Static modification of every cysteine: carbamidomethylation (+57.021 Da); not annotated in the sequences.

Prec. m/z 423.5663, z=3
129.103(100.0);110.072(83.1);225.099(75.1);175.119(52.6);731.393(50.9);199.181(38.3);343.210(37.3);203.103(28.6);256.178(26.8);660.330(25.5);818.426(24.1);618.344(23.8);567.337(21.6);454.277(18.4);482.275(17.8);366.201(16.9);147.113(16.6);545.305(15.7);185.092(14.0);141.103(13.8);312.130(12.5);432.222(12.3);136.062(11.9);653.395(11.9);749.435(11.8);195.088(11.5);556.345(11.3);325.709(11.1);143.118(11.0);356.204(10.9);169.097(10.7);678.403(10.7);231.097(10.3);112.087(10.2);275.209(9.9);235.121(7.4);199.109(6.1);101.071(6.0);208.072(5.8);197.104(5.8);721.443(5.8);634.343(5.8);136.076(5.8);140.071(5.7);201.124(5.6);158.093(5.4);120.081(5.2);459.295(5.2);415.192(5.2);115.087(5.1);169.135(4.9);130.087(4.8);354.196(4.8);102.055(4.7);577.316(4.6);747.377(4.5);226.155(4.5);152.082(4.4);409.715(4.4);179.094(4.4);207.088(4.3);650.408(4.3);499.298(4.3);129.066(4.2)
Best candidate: LISHSPGPHPAR - 99%
Modifications: none | Chemical formula: C56H89N19O15 | Theoretical neutral mass: 1267.6786 Da | Precursor mass error: -1.2 ppm | Source protein: Uncharacterized protein (NCU01487, Q7RXU5) | Stretches of unproven order: L1-H4, P8-H9, P10-A11
Annotation: Imm-H = 110.072; Imm-R-NH3 = 112.087; y1-NH3 = 158.093; y1 = 175.119; a2 = 199.181; internal SHS = 312.130; y3 = 343.210; y7²⁺ = 366.201; y8²⁺ = 409.715; y5 = 577.316; y6 = 634.343; y7 = 731.393; y8 = 818.426

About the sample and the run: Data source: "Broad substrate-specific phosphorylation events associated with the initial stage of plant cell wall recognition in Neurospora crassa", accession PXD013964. Sample source (organism): Neurospora crassa. Sample conditions: strain: FGSC 2489; genotype: wild type; medium: Vogel's salts, pre-grown on 2% sucrose; treatment: cellobiose; dose: 0.5%; time: 2 minute. Protease: trypsin. Instrument | Q Exactive.